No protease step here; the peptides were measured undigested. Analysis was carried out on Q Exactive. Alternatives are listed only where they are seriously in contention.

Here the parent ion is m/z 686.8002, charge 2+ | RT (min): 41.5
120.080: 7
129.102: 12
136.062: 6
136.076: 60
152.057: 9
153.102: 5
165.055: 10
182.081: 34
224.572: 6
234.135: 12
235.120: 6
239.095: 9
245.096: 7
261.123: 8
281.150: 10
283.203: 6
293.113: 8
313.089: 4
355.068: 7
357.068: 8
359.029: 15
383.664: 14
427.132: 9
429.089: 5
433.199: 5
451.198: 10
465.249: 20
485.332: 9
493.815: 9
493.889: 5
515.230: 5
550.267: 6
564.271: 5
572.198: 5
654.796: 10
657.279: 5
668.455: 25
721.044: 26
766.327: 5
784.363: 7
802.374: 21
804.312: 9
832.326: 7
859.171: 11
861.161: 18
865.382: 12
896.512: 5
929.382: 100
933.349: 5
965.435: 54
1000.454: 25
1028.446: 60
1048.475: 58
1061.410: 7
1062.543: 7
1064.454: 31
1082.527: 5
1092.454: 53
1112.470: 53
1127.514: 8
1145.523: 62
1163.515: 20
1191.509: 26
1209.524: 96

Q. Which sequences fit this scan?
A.
1. YPM(+15.99)YSRDYVY, probability 99%

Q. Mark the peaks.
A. 136.08 [immonium Y]; 182.08 [y1]; 245.10 [int PM(+15.99)]; 261.12 [b2]; 281.15 [y2]; 654.80 [precursor-64^2+]; 784.36 [y6-18]; 802.37 [y6]; 865.38 [b7-64]; 929.38 [b7]; 965.44 [y7]; 1028.45 [b8-64]; 1048.48 [y8-64]; 1064.45 [a8]; 1092.45 [b8]; 1112.47 [y8]; 1127.51 [b9-64]; 1145.52 [y9-64]; 1163.52 [a9]; 1191.51 [b9]; 1209.52 [y9]

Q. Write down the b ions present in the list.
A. b2, b7, b8 and b9.

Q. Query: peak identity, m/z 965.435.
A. Peak at m/z 965.435, assigned y7: the last 7 residues (YSRDYVY), charge 1+.

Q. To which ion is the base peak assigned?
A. The annotation at m/z 929.382 is b7, which stands for the first 7 residues (YPMYSRD), charge 1+.